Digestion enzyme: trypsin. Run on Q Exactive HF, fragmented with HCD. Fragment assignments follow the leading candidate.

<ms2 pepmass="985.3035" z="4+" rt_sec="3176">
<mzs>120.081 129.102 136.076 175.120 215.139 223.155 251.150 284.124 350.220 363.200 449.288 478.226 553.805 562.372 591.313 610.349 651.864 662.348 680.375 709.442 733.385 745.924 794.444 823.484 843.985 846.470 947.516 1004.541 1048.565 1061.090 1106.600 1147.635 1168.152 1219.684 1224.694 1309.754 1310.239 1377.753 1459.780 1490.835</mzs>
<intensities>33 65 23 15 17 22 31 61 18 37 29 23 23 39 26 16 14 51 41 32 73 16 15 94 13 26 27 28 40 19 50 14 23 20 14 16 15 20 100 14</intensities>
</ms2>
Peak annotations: 175.120: y1 | 363.200: y3 | 478.226: y4 | 591.313: y5 | 662.348: y6 | 733.385: y7 | 846.470: y8 | 947.516: y9 | 1048.565: y10 | 1147.635: y11 | 1459.780: y14 | 794.444: y15^2 | 1004.541: y19^2 | 1061.090: y20^2 | 1168.152: y22^2 | 1224.694: y23^2 | 1309.754: y25^2 | 251.150: b2 | 350.220: b3 | 449.288: b4 | 562.372: b5 | 709.442: b6 | 823.484: b7 | 1106.600: b10 | 553.805: b10^2 | 1219.684: b11 | 610.349: b11^2 | 1377.753: b13 | 1490.835: b14 | 745.924: b14^2 | 651.864: b12-18^2 | 680.375: b13-18^2 | 843.985: b16-18^2 | 223.155: a2 | 215.139: internal IT | 284.124: internal PAD | 120.081: Imm-F | 136.076: Imm-Y
First choice: HIVVIFNPADITGLITLLYSGLKPSQVTTLAALDSTR, 99%
Molecular formula: C180H297N45O53 | Monoisotopic mass: 3937.1928 Da | Precursor mass error: -2.0 ppm | Matched intensity: 94% | Bonds covered: 26 of 36 | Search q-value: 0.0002 | Residues whose order the peaks leave open: H1-I2, P8-D10, T16-L17, Y19-L22, P24-Q26, S35-T36